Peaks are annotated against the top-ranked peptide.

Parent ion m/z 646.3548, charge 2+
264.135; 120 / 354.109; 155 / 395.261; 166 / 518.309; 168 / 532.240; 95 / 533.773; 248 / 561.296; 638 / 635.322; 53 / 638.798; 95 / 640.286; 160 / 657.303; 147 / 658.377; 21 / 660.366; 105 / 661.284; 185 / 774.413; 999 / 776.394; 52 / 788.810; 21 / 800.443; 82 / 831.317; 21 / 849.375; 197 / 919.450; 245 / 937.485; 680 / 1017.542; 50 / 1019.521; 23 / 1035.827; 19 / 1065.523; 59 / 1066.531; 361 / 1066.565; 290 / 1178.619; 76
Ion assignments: y5 = 561.30; y6 = 660.37; y7 = 774.41; y8 = 937.49; y9 = 1065.52; y10 = 1178.62; y8-H2O = 919.45; b7-H2O = 800.44
Candidate peptides:
1) LLQYNVSVAER, 99%
Modifications: none
Molecular formula: C57H94N16O18
Theoretical neutral mass: 1290.6932 Da
Precursor error: +1.4 ppm
Share of listed intensity explained: 52%
Bonds covered: 6 of 10
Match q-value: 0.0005
Residues the ladder does not order: S7-R11

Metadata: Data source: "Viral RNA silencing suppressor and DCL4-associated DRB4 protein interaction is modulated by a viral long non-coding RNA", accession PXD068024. The sample derives from Nicotiana benthamiana. The study searches for host protein partners of the beet necrotic yellow vein virus silencing suppressor p14 in Nicotiana benthamiana leaves. Partners were captured by anti-Flag immunoprecipitation of transiently expressed Flag-p14 (against untagged p14) and by TurboID proximity labelling of TurboID-EYFP-p14 (against TurboID-EYFP), three biological replicates per construct, followed by LC-MS/MS. Recorded for this sample: material: leaf; treatment: TurboID-EYFP-p14 (bait); extract: streptavidin enrichment of biotinylated proteins; dose: 200 µM biotin; time: 40 h post-infiltration plus 6 h biotin; method: timsTOF Pro 2, DDA. Peptides were generated by digestion with trypsin.